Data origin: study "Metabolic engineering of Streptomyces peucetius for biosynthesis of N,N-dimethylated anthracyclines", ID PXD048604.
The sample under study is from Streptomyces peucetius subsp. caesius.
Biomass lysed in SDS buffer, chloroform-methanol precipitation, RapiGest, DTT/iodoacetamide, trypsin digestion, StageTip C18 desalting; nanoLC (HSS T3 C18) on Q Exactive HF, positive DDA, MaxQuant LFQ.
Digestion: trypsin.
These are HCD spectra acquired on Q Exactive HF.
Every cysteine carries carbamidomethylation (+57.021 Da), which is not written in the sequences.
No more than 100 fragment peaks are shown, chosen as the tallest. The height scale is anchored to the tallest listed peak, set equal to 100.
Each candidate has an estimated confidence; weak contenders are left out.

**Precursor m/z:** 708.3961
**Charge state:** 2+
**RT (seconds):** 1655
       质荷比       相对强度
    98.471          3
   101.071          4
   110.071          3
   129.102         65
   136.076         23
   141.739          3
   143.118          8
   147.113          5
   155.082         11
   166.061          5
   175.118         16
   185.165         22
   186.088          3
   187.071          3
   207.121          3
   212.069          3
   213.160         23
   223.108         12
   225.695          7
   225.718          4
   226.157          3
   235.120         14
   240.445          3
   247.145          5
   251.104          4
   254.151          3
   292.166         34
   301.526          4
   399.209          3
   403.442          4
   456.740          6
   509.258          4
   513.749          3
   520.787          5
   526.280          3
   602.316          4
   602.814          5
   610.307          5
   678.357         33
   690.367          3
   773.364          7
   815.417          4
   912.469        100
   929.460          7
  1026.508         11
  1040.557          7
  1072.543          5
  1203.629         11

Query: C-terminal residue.
R = arginine.

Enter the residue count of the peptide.
12 residues long.

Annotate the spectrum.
{"y1": 175.118, "y6": 678.357, "y7": 815.417, "y8": 912.469, "y8²⁺": 456.740, "y9": 1040.557, "y9²⁺": 520.787, "y10": 1203.629, "y10²⁺": 602.316, "b2": 213.160, "y7-H2O²⁺": 399.209, "a2": 185.165, "int. KP": 226.157, "int. PH": 235.120, "int. YK": 292.166, "int. YKPH": 526.280, "Imm-H": 110.071, "Imm-Y": 136.076, "y10²⁺+i": 602.814}

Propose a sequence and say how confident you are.
VIYKPHPFTGTR, almost certain

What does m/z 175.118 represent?
The m/z 175.118 peak is y1, meaning the last residue (R), charge 1+.

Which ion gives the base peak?
m/z 912.469 is identified as y8, representing the last 8 residues (PHPFTGTR), charge 1+.

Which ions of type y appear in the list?
y1, y6, y7, y8, y9 and y10.